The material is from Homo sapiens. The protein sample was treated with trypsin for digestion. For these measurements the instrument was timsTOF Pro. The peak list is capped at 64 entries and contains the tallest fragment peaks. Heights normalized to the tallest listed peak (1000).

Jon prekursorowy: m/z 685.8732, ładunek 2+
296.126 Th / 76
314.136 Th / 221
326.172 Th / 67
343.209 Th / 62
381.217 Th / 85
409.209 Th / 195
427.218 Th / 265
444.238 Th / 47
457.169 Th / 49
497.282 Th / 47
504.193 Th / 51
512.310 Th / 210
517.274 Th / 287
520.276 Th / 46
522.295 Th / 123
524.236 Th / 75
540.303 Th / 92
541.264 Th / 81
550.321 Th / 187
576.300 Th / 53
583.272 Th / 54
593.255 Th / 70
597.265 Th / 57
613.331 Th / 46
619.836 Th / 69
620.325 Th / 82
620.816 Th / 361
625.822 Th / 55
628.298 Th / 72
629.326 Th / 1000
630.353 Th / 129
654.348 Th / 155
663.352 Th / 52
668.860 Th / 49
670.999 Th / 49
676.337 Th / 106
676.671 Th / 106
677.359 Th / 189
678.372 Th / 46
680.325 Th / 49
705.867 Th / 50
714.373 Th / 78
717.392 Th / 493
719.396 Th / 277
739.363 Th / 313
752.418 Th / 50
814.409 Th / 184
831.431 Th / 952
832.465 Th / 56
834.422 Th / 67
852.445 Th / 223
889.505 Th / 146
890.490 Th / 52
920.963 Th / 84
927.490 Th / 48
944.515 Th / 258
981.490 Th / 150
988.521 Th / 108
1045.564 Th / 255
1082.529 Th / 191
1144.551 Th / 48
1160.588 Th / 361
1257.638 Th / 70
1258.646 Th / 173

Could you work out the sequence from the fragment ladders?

A precursor at m/z 685.8732 with charge 2+ means a neutral mass of 1369.732 Da.

Take water plus a proton (19.018) as the start and read the y series from the C-terminus:
y ion 517.274: +498.256 = an unresolved gap
y ion 630.353: +113.079 = L/I
y ion 717.392: +87.039 = S
y ion 831.431: +114.039 = N
y ion 944.515: +113.084 = L/I
y ion 1045.564: +101.049 = T
y ion 1160.588: +115.024 = D
y ion 1257.638: +97.050 = P
MH+ exceeds the last y ion by 113.10, corresponding to L/I

b ladder, starting at 1.007 for a proton, read from the N-terminus:
b ion 326.172: +325.165 = an unresolved gap
b ion 427.218: +101.046 = T
b ion 540.303: +113.085 = L/I
b ion 654.348: +114.045 = N

So far the sequence reads LPDTLNSL<498.256>, with masses in place of the unread parts. L stands for leucine or isoleucine, which have the same mass.

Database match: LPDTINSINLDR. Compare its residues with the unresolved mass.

The gap of 498.256 is NLDR, calculated 498.255.
Whole peptide: calculated 1369.720 Da, measured 1369.732.

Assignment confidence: very strong, 99%
Matched peaks: 296.13 (internal-PDT-H2O), 314.14 (internal-PDT), 326.17 (b3+), 409.21 (b4-H2O+), 427.22 (b4+), 512.31 (a5+), 517.27 (y4+), 522.30 (b5-H2O+), 540.30 (b5+), 541.26 (internal-PDTIN), 613.33 (y5-NH3+), 620.33 (y11-H2O++), 620.82 (y11-NH3++), 628.30 (internal-PDTINS), 629.33 (y11++), 630.35 (y5+), 654.35 (b6+), 677.36 (parent-NH3++), 717.39 (y6+), 814.41 (y7-NH3+), 831.43 (y7+), 927.49 (y8-NH3+), 944.52 (y8+), 1045.56 (y9+), 1160.59 (y10+), 1257.64 (y11+)